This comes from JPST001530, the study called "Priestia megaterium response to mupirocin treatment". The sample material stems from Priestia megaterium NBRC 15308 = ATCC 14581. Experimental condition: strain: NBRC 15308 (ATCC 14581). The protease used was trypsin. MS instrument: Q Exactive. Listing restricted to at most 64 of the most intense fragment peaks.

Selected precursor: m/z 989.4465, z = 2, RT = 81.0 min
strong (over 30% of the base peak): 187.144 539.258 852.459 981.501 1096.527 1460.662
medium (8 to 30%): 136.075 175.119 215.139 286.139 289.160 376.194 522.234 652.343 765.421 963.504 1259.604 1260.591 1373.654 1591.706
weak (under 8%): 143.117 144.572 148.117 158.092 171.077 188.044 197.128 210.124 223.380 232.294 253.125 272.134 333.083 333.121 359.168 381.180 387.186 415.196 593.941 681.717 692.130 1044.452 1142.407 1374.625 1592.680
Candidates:
#1 TLGDMSNYDESLIYSNR (0.99)
Modifications: none
Theoretical neutral mass: 1976.8786 Da
Error: -0.1 ppm
Intensity explained: 83%
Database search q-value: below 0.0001
Neutral mass: 1976.878 Da
Peak labels: 539.26 -> y4, 187.14 -> a2, 981.50 -> y8, 1096.53 -> y9, 1460.66 -> y12, 852.46 -> y7, 376.19 -> y3, 652.34 -> y5, 1259.60 -> y10, 175.12 -> y1, 215.14 -> b2, 522.23 -> y4-NH3, 286.14 -> internal LGD, 136.08 -> Imm-Y, 765.42 -> y6, 289.16 -> y2, 1591.71 -> y13, 359.17 -> y3-NH3, 387.19 -> b4, 272.13 -> y2-NH3, 158.09 -> y1-NH3, 333.12 -> internal MSN, 197.13 -> b2-H2O